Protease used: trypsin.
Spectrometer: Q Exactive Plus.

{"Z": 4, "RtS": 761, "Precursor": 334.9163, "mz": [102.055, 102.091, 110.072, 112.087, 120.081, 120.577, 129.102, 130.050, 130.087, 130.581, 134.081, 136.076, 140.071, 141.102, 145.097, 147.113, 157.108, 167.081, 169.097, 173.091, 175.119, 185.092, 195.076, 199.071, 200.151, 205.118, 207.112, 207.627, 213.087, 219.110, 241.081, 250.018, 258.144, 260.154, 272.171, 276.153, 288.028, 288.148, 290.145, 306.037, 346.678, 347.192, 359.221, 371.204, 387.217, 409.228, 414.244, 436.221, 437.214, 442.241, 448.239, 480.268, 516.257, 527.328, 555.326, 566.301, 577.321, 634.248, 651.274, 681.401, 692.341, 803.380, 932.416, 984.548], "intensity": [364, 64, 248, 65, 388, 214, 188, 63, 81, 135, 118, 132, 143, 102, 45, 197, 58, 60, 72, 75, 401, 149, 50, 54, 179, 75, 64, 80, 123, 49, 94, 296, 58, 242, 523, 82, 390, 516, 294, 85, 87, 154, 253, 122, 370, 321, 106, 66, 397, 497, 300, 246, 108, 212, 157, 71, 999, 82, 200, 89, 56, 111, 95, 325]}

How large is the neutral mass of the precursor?
1335.636 Da [(m/z − 1.00728) × 4].

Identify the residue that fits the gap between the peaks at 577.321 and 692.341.
The gap is 115.020, which matches aspartate (D), residue mass 115.027.

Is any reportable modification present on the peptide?
Modifications to report: none.

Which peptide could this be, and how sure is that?
* RMVEEDPAHPR, 99%

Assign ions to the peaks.
imm E 102.055 | imm H 110.072 | imm R-NH3 112.087 | y1-H2O 157.108 | y1 175.119 | y3++ 205.118 | a2 260.154 | y2 272.171 | b2 288.148 | y6++ 346.678 | a3 359.221 | b3 387.217 | y3 409.228 | y4 480.268 | b4 516.257 | y5 577.321 | y6 692.341 | y7-H2O 803.380 | y8-H2O 932.416

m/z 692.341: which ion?
The ion y6 accounts for m/z 692.341: the last 6 residues (DPAHPR), charge 1+.

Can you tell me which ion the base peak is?
Identity of m/z 577.321: y5 - the last 5 residues (PAHPR), charge 1+.